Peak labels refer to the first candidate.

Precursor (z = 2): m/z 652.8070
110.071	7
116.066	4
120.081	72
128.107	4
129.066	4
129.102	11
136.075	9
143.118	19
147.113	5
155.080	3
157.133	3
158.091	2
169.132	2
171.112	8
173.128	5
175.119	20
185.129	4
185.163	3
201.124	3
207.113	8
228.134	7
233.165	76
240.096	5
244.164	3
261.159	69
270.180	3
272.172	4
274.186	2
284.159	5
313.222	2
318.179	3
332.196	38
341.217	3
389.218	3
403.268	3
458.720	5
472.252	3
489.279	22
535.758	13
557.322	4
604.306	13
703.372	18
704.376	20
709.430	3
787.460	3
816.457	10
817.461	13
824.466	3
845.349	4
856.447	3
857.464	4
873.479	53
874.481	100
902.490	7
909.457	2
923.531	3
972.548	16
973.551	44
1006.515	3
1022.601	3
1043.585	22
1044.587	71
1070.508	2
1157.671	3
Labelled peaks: {"175.119": "y1+", "272.172": "y2+", "557.322": "y4+", "458.720": "y7++", "1070.508": "y9+", "535.758": "y9++", "158.091": "y1-NH3+", "909.457": "y8-CH4SO+", "1006.515": "y9-CH4SO+", "207.113": "a2+", "120.081": "imm F"}
Top hit: SFPGPM(+15.99)DWVPR
Est. probability: 0.90
Matched intensity: 15% | Bonds covered: 5 of 10 | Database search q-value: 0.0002 | Protein match: A disintegrin and metalloproteinase with thrombospondin motifs 4 (ADAMTS4, O75173) | Protein positions: 599-609 | Precursor neutral mass: 1303.599 Da

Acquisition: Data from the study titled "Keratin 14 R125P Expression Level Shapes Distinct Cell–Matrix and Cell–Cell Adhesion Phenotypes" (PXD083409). The specimen is from Homo sapiens. Recorded for this sample: material: integrin adhesion complexes from keratinocytes; time: 72 h culture; extract: DTBP-crosslinked integrin adhesion complex isolation, in-gel trypsin digestion. The proteins underwent trypsin digestion. The measurements were made on Q Exactive HF.